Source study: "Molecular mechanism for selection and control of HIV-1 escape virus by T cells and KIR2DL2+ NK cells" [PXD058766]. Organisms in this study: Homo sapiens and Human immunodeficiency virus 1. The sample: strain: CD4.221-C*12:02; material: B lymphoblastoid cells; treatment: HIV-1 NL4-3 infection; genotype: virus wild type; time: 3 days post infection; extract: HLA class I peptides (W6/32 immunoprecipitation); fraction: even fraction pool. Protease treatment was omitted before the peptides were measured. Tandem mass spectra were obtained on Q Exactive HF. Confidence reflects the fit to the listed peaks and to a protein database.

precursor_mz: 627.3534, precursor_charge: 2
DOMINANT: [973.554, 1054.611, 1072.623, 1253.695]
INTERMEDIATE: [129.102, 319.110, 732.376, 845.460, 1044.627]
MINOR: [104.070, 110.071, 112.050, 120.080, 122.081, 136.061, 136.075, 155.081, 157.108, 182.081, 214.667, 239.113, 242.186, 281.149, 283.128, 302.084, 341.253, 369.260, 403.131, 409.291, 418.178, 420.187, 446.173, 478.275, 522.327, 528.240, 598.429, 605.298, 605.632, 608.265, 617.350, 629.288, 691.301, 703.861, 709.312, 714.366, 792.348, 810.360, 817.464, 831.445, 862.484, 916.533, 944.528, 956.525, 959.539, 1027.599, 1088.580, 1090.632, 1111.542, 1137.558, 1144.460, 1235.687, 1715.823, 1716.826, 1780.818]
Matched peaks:
* 182.081 = y1
* 281.149 = y2
* 522.327 = y4
* 617.350 = b6
* 732.376 = b7
* 845.460 = b8
* 973.554 = b9
* 1072.623 = b10
* 714.366 = b7-18
* 956.525 = b9-17
* 478.275 = b9-18(2+)
* 1054.611 = b10-18
* 817.464 = a8
* 1044.627 = a10
* 1253.695 = p
* 242.186 = int IK
* 341.253 = int IKV
* 120.080 = immonium F
* 136.075 = immonium Y
Suggested sequence: RAFGGKDIKVY [near certain]
Modifications: none; Elemental formula: C58H92N16O15; Theoretical neutral mass: 1252.6928 Da; Mass error: -0.4 ppm; Share of listed intensity explained: 67%; Order taken from the database: R1-K6